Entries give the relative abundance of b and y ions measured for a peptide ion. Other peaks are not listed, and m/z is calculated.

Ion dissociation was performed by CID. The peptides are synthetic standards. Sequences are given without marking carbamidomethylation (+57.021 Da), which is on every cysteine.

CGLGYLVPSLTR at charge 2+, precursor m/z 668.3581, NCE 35
```
peak 218.0594 / 17 [b2]
peak 276.1666 / 13 [y2]
peak 331.1435 / 128 [b3]
peak 388.1649 / 35 [b4]
peak 389.2507 / 13 [y3]
peak 393.2476 / 1 [y7^2]
peak 474.7793 / 1 [y8^2]
peak 476.2827 / 31 [y4]
peak 503.2900 / 6 [y9^2]
peak 551.2283 / 175 [b5]
peak 559.8320 / 5 [y10^2]
peak 573.3355 / 999 [y5]
peak 588.3428 / 4 [y11^2]
peak 664.3123 / 1 [b6]
peak 672.4039 / 9 [y6]
peak 763.3807 / 477 [b7]
peak 785.4880 / 385 [y7]
peak 860.4335 / 9 [b8]
peak 947.4655 / 4 [b9]
peak 948.5513 / 114 [y8]
peak 1005.5728 / 237 [y9]
peak 1060.5496 / 12 [b10]
peak 1118.6569 / 26 [y10]
peak 1161.5973 / 16 [b11]
peak 1175.6783 / 3 [y11]
```

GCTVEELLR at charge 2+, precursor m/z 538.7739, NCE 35
```
peak 175.1190 / 48 [y1]
peak 218.0594 / 72 [b2]
peak 288.2030 / 99 [y2]
peak 319.1071 / 46 [b3]
peak 330.1898 / 4 [y5^2]
peak 379.7240 / 5 [y6^2]
peak 401.2871 / 67 [y3]
peak 418.1755 / 51 [b4]
peak 430.2478 / 24 [y7^2]
peak 510.2632 / 34 [y8^2]
peak 530.3297 / 999 [y4]
peak 547.2181 / 8 [b5]
peak 659.3723 / 293 [y5]
peak 676.2607 / 22 [b6]
peak 758.4407 / 161 [y6]
peak 789.3447 / 65 [b7]
peak 859.4883 / 272 [y7]
peak 902.4288 / 99 [b8]
```

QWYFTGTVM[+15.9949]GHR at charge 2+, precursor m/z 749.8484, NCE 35
```
peak 312.1779 / 58 [y2]
peak 315.1452 / 156 [b2]
peak 369.1993 / 210 [y3]
peak 387.1898 / 78 [y7^2]
peak 478.2085 / 315 [b3]
peak 511.2478 / 189 [y9^2]
peak 516.2347 / 357 [y4]
peak 592.7795 / 322 [y10^2]
peak 615.3032 / 231 [y5]
peak 625.2769 / 193 [b4]
peak 685.8192 / 545 [y11^2]
peak 716.3508 / 319 [y6]
peak 726.3246 / 231 [b5]
peak 773.3723 / 999 [y7]
peak 783.3461 / 52 [b6]
peak 874.4200 / 836 [y8]
peak 884.3937 / 14 [b7]
peak 983.4622 / 83 [b8]
peak 1021.4884 / 825 [y9]
peak 1130.4976 / 54 [b9]
peak 1184.5518 / 707 [y10]
peak 1187.5190 / 3 [b10]
peak 1324.5779 / 173 [b11]
peak 1370.6310 / 38 [y11]
```

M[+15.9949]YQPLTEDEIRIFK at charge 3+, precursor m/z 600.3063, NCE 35
```
peak 204.1363 / 2 [y3^2]
peak 282.1868 / 2 [y4^2]
peak 294.1812 / 11 [y2]
peak 311.1060 / 75 [b2]
peak 338.7289 / 11 [y5^2]
peak 403.2502 / 18 [y6^2]
peak 407.2653 / 7 [y3]
peak 439.1646 / 122 [b3]
peak 460.7636 / 11 [y7^2]
peak 525.2849 / 28 [y8^2]
peak 563.3664 / 18 [y4]
peak 575.8088 / 59 [y9^2]
peak 632.3508 / 35 [y10^2]
peak 649.3014 / 7 [b5]
peak 676.4504 / 7 [y5]
peak 680.8772 / 999 [y11^2]
peak 696.8268 / 9 [b11^2]
peak 744.9065 / 313 [y12^2]
peak 750.3491 / 5 [b6]
peak 753.3689 / 9 [b12^2]
peak 805.4930 / 13 [y6]
peak 826.4381 / 109 [y13^2]
peak 826.9031 / 109 [b13^2]
peak 879.3917 / 2 [b7]
peak 920.5200 / 5 [y7]
peak 994.4186 / 3 [b8]
peak 1049.5626 / 3 [y8]
peak 1123.4612 / 2 [b9]
peak 1150.6102 / 2 [y9]
peak 1236.5453 / 1 [b10]
peak 1263.6943 / 1 [y10]
peak 1360.7471 / 1 [y11]
peak 1392.6464 / 1 [b11]
peak 1505.7305 / 1 [b12]
```

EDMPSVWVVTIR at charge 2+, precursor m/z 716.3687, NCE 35
```
peak 245.0768 / 91 [b2]
peak 288.2030 / 45 [y2]
peak 376.1173 / 91 [b3]
peak 389.2507 / 339 [y3]
peak 473.1701 / 9 [b4]
peak 480.2873 / 1 [y8^2]
peak 488.3191 / 362 [y4]
peak 528.8137 / 538 [y9^2]
peak 560.2021 / 16 [b5]
peak 587.3875 / 376 [y5]
peak 594.3339 / 325 [y10^2]
peak 651.8474 / 5 [y11^2]
peak 659.2705 / 173 [b6]
peak 773.4669 / 999 [y6]
peak 845.3498 / 87 [b7]
peak 872.5353 / 79 [y7]
peak 944.4182 / 126 [b8]
peak 959.5673 / 64 [y8]
peak 1043.4867 / 169 [b9]
peak 1056.6200 / 715 [y9]
peak 1144.5343 / 33 [b10]
peak 1187.6605 / 31 [y10]
peak 1257.6184 / 35 [b11]
peak 1302.6875 / 3 [y11]
```